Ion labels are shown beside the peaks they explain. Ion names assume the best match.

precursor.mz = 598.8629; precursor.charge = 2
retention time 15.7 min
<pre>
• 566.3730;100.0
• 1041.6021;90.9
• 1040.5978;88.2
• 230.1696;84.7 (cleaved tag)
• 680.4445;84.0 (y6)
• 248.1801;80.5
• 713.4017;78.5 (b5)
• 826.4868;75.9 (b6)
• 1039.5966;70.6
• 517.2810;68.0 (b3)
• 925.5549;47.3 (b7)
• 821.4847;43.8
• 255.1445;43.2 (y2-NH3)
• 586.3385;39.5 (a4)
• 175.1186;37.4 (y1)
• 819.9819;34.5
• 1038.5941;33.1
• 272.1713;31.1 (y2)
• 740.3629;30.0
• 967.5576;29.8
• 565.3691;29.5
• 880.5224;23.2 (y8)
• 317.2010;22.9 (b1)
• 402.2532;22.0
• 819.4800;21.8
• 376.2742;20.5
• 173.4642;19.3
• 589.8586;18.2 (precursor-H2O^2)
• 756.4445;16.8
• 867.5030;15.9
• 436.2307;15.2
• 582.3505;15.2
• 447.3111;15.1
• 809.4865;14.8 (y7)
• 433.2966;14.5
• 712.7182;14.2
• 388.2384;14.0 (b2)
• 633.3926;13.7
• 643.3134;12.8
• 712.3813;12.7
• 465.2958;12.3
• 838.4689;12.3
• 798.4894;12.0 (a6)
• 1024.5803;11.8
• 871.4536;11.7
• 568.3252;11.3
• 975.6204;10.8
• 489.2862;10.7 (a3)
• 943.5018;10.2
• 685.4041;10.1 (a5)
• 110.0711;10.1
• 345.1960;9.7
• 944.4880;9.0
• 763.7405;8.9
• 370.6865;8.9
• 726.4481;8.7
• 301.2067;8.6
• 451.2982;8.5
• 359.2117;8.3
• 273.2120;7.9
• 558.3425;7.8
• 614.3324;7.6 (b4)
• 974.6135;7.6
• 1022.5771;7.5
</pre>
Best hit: (tmt)-SAEPVIVPR
Confidence: 99%
Close rivals: none close
Mods: a TMT 6/10/11-plex tag on the N-terminus
Formula: C51[13C]4H94N13[15N]O15
Error: -1.3 ppm
Share of listed intensity explained: 41%
Source protein: Regulator of phospholipase D SRF1 (CTHT_0039160, G0S3W9)
Protein positions: 140-148
Species: Chaetomium thermophilum
Residues whose order the peaks leave open: none

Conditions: Biological source: Thermochaetoides thermophila. Conditions of this sample: strain: CGMCC 3.17990; material: mycelium; medium: CCM medium; time: 3 days growth; temperature: 30, 50 and 55 °C mixed in one TMT set; fraction: 1. Protease used: trypsin. Recorded with HCD fragmentation (instrument: Q Exactive Plus).